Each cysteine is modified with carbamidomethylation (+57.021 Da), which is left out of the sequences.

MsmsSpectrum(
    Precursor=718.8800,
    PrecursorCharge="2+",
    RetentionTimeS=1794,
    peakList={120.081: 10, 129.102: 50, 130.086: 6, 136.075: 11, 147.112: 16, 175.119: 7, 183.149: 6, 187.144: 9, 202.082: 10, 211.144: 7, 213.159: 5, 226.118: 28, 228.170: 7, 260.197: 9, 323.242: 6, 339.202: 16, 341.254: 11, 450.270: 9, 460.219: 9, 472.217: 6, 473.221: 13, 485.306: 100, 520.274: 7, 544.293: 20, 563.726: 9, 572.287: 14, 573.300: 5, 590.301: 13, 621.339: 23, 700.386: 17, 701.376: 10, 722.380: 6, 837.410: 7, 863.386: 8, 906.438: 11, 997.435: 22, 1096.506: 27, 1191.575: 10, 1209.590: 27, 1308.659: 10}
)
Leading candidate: KVIVCDNGTGFVK
Match confidence: 99%
Monoisotopic mass: 1435.7493 Da
Error: -2.7 ppm
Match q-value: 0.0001
Protein match: Actin-related protein 2 (LOC116289565, A0A6P8HB76)
Residues: 7-19
Observed mass: 1435.745 Da
Residues whose order the peaks leave open: N7-T9, G10-F11
Peak annotations: 147.112: y1 +K, 450.270: y4 +GFV, 722.380: y7 +NGT, 837.410: y8 +D, 997.435: y9 +C, 1096.506: y10 +V, 1209.590: y11 +I, 1308.659: y12 +V, 228.170: b2 +KV, 341.254: b3 +I, 1191.575: b11, 129.102: y1-18, 130.086: y1-17, 211.144: b2-17, 323.242: b3-18, 120.081: immonium F

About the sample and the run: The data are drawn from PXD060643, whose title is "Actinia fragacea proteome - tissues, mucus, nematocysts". The specimen is from Actinia fragacea. Sample conditions: material: nematocysts; extract: SDT buffer protein extract, trypsin digest. Digestion enzyme: trypsin. Measured on Q Exactive HF.